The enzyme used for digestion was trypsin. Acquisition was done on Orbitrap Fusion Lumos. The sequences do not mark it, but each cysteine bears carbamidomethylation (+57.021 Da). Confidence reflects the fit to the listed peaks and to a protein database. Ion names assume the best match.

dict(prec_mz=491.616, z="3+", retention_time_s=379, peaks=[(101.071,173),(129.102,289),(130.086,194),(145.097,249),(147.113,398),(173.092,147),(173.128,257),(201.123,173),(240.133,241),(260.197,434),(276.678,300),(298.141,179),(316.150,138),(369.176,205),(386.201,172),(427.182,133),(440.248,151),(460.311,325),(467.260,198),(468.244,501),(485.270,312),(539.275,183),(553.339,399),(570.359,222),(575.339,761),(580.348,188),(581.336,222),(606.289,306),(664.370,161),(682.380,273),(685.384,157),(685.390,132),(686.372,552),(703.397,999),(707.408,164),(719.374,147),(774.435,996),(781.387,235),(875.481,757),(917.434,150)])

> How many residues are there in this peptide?
Length: 13 residues.

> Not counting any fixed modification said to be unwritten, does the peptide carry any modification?
No modifications to list.

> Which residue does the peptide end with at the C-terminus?
Lysine, K.

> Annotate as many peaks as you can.
101.071 a1
129.102 y1-H2O
130.086 y1-NH3
145.097 internal-TA-CO
147.113 y1
173.092 internal-TA
173.128 internal-TV-CO
201.123 internal-TV
240.133 b2-NH3
260.197 y2
298.141 internal-DTV-H2O
316.150 internal-DTV
369.176 b3-NH3
386.201 b3
460.311 y4
467.260 b4-H2O
468.244 b4-NH3
485.270 b4
575.339 y5
580.348 b5-H2O
664.370 y12-NH3 2+
682.380 b6-NH3
685.390 y6-H2O
686.372 y6-NH3
703.397 y6
774.435 y7
875.481 y8

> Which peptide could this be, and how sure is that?
QKEVITAQDTVIK
Match probability: 99%